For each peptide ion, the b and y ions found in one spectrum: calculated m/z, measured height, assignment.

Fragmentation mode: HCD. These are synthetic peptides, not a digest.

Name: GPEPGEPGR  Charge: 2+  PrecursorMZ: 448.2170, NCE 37
155.081 : 627 [b2]
175.119 : 90 [y1]
232.140 : 13 [y2]
284.124 : 154 [b3]
306.659 : 127 [y6^2]
329.193 : 537 [y3]
381.177 : 10 [b4]
438.198 : 9 [b5]
458.236 : 33 [y4]
515.257 : 209 [y5]
567.241 : 1 [b6]
612.310 : 999 [y6]
741.353 : 80 [y7]
838.405 : 1 [y8]

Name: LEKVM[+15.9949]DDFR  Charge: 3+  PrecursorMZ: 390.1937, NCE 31
175.119 : 108 [y1]
243.134 : 22 [b2]
322.187 : 999 [y2]
350.142 : 5 [y5^2]
399.676 : 20 [y6^2]
437.214 : 146 [y3]
463.724 : 121 [y7^2]
470.297 : 7 [b4]
528.245 : 55 [y8^2]
552.241 : 178 [y4]
699.277 : 259 [y5]
798.345 : 233 [y6]
926.440 : 3 [y7]

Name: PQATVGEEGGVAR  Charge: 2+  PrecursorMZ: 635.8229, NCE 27
226.119 : 892 [b2]
297.156 : 461 [b3]
398.203 : 210 [b4]
497.272 : 156 [b5]
587.297 : 127 [y12^2]
588.310 : 120 [y6]
774.374 : 862 [y8]
873.442 : 231 [y9]
974.490 : 436 [y10]
1045.527 : 999 [y11]
1173.586 : 102 [y12]

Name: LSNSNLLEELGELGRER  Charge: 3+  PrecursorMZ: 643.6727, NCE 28
175.119 : 35 [y1]
201.123 : 217 [b2]
259.146 : 2 [y4^2]
304.162 : 3 [y2]
315.166 : 28 [b3]
315.688 : 11 [y5^2]
402.198 : 22 [b4]
408.720 : 19 [y7^2]
465.262 : 35 [y8^2]
516.241 : 22 [b5]
529.783 : 61 [y9^2]
594.304 : 238 [y10^2]
629.325 : 18 [b6]
630.368 : 16 [y5]
650.846 : 519 [y11^2]
707.388 : 269 [y12^2]
759.411 : 3 [y6]
764.410 : 309 [y13^2]
807.926 : 482 [y14^2]
813.428 : 43 [b15^2]
816.432 : 6 [y7]
864.947 : 999 [y15^2]
871.452 : 7 [b8]
908.463 : 921 [y16^2]
929.516 : 6 [y8]
1058.559 : 2 [y9]
1170.600 : 7 [b11]

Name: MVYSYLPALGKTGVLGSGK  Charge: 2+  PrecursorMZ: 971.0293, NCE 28
147.113 : 16 [y1]
231.116 : 65 [b2]
348.188 : 32 [y4]
394.180 : 58 [b3]
481.212 : 57 [b4]
592.854 : 78 [y13^2]
644.275 : 98 [b5]
649.396 : 32 [y14^2]
718.409 : 20 [y8]
757.359 : 109 [b6]
774.443 : 68 [y16^2]
855.975 : 140 [y17^2]
903.526 : 133 [y10]
1016.610 : 53 [y11]
1038.533 : 31 [b9]
1184.700 : 999 [y13]
1297.784 : 151 [y14]
1460.847 : 32 [y15]
1547.879 : 22 [y16]

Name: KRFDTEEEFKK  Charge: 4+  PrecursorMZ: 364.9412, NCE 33
147.113 : 999 [y1]
211.642 : 275 [y3^2]
274.153 : 110 [b4^2]
275.208 : 586 [y2]
285.203 : 54 [b2]
324.677 : 119 [b5^2]
340.684 : 57 [y5^2]
389.198 : 44 [b6^2]
422.276 : 349 [y3]
453.719 : 39 [b7^2]
513.243 : 46 [y8^2]
547.299 : 188 [b4]
551.319 : 191 [y4]
648.346 : 57 [b5]
680.361 : 166 [y5]
777.389 : 91 [b6]
809.404 : 39 [y6]
906.432 : 51 [b7]

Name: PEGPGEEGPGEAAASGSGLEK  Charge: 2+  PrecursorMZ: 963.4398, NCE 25
147.113 : 45 [y1]
227.103 : 28 [b2]
276.155 : 52 [y2]
284.124 : 56 [b3]
381.177 : 6 [b4]
389.239 : 11 [y3]
438.198 : 18 [b5]
446.261 : 37 [y4]
533.293 : 21 [y5]
567.241 : 132 [b6]
587.291 : 6 [y13^2]
590.314 : 79 [y6]
677.346 : 135 [y7]
696.284 : 182 [b7]
744.844 : 6 [y16^2]
748.384 : 106 [y8]
753.305 : 74 [b8]
819.421 : 80 [y9]
821.881 : 334 [y18^2]
850.392 : 999 [y19^2]
890.458 : 120 [y10]
907.379 : 7 [b10]
914.913 : 96 [y20^2]
1019.500 : 25 [y11]
1036.422 : 84 [b11]
1076.522 : 20 [y12]
1107.459 : 43 [b12]
1173.575 : 161 [y13]
1178.496 : 61 [b13]
1230.596 : 315 [y14]
1249.533 : 82 [b14]
1336.565 : 34 [b15]
1359.639 : 149 [y15]
1393.587 : 15 [b16]
1480.619 : 24 [b17]
1488.681 : 21 [y16]
1537.640 : 16 [b18]
1545.703 : 16 [y17]
1642.755 : 28 [y18]
1650.724 : 24 [b19]
1699.777 : 34 [y19]
1779.767 : 43 [b20]

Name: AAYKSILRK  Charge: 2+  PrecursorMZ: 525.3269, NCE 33
143.081 : 82 [b2]
147.113 : 96 [y1]
303.214 : 27 [y2]
306.145 : 39 [b3]
372.758 : 181 [y6^2]
416.298 : 61 [y3]
452.274 : 47 [b8^2]
454.290 : 279 [y7^2]
489.808 : 155 [y8^2]
521.272 : 28 [b5]
529.382 : 122 [y4]
616.414 : 999 [y5]
744.509 : 409 [y6]
907.572 : 223 [y7]

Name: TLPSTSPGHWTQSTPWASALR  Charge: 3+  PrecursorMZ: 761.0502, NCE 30
175.119 : 106 [y1]
215.139 : 210 [b2]
400.724 : 406 [y7^2]
446.272 : 100 [y4]
517.309 : 159 [y5]
703.389 : 138 [y6]
770.886 : 50 [y13^2]
800.441 : 999 [y7]
847.924 : 451 [y15^2]
891.440 : 206 [y16^2]
901.489 : 51 [y8]
941.963 : 149 [y17^2]
985.479 : 326 [y18^2]
988.521 : 226 [y9]
1034.006 : 910 [y19^2]
1116.580 : 130 [y10]
1217.627 : 195 [y11]
1403.707 : 149 [y12]

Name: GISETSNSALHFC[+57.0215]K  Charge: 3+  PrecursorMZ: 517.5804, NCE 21
147.113 : 4 [y1]
171.113 : 111 [b2]
258.145 : 22 [b3]
296.139 : 1 [y4^2]
307.143 : 6 [y2]
352.681 : 1 [y5^2]
387.187 : 4 [b4]
388.200 : 2 [y6^2]
431.716 : 2 [y7^2]
454.212 : 10 [y3]
488.235 : 5 [b5]
488.737 : 11 [y8^2]
532.253 : 53 [y9^2]
575.267 : 1 [b6]
582.777 : 182 [y10^2]
591.271 : 13 [y4]
647.298 : 92 [y11^2]
689.310 : 1 [b7]
690.814 : 999 [y12^2]
704.355 : 7 [y5]
775.392 : 4 [y6]
862.424 : 5 [y7]
976.467 : 4 [y8]
1063.499 : 4 [y9]
1164.547 : 3 [y10]

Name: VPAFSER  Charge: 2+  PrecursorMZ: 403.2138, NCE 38
175.119 : 431 [y1]
197.128 : 97 [b2]
353.680 : 133 [y6^2]
391.194 : 133 [y3]
538.262 : 553 [y4]
609.299 : 999 [y5]
706.352 : 290 [y6]

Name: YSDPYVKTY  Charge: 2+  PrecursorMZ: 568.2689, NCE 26
182.081 : 111 [y1]
251.103 : 310 [b2]
283.129 : 125 [y2]
337.181 : 21 [y5^2]
366.130 : 308 [b3]
385.708 : 375 [y6^2]
411.224 : 342 [y3]
443.221 : 216 [y7^2]
463.182 : 40 [b4]
477.732 : 27 [b8^2]
486.737 : 5 [y8^2]
510.292 : 142 [y4]
626.246 : 37 [b5]
673.356 : 132 [y5]
725.314 : 122 [b6]
770.408 : 999 [y6]
853.409 : 22 [b7]
885.435 : 361 [y7]
954.457 : 103 [b8]
972.467 : 287 [y8]